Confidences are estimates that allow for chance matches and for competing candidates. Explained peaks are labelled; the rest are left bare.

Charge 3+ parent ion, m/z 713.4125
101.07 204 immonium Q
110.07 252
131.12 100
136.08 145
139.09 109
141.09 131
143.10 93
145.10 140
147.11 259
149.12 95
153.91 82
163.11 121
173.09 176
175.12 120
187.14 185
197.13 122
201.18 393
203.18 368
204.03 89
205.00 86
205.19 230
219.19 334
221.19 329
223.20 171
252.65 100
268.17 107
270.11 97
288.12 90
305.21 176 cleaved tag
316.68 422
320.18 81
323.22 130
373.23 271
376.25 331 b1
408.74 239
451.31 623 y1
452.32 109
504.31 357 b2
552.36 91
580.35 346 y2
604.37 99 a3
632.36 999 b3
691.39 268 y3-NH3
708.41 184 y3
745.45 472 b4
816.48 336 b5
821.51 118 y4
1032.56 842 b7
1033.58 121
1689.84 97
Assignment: [iTRAQ8plex]-AQQLATDLATLQEK[iTRAQ8plex] [secure, 99%]
Modified residues: an iTRAQ 8-plex tag on the N-terminus and an iTRAQ 8-plex tag on K14
Elemental formula: C79[13C]14H160N24[15N]2O30
Share of listed intensity explained: 47%
Backbone bonds with an ion: 10 of 13
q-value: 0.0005
Precursor neutral mass: 2137.216 Da

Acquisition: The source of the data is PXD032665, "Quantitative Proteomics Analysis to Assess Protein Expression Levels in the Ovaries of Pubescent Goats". The sample under study is from Capra hircus. Proteolysis: trypsin. Which instrument? Q Exactive HF.